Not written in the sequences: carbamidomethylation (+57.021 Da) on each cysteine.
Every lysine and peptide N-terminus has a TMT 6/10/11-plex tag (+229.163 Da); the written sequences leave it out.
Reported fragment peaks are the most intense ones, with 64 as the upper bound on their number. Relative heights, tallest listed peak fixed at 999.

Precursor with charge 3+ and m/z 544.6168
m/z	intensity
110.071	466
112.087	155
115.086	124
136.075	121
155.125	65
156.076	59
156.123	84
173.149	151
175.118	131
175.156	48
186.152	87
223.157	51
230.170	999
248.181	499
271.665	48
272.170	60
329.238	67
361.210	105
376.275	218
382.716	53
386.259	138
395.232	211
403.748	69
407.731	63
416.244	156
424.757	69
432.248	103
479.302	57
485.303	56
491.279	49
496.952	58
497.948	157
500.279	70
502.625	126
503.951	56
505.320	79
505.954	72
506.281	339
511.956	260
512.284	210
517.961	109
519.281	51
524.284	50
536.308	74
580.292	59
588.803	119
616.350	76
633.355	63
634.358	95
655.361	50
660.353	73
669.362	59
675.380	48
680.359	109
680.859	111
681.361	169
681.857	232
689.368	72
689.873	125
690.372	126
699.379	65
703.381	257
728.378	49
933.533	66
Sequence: MASRRS(+79.97)EEK
Reliability: secure, 99%
Alternatives: none
Molecular formula: C58[13C]8H117N18[15N]2O23PS
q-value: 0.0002
Organism: Homo sapiens
Order not shown by the fragments: none
Matched peaks:
  112.09 immonium R-NH3
  230.17 tag ion
  361.21 b1
  376.28 y1
  407.73 b5-NH3++
  416.24 b5++
  432.25 b2
  491.28 a3
  505.32 y2
  511.96 precursor-H3PO4+++
  519.28 b3
  616.35 y3-H2O
  634.36 y3
  675.38 b4
  703.38 y4-H3PO4

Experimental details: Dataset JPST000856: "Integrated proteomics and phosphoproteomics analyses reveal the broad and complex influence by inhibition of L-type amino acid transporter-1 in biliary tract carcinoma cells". The sample was sourced from Homo sapiens. Conditions of this sample: strain: HuCCT1; material: biliary tract cancer cells; extract: IMAC phosphopeptide enrichment. Protein cleavage by trypsin. Measured on Q Exactive.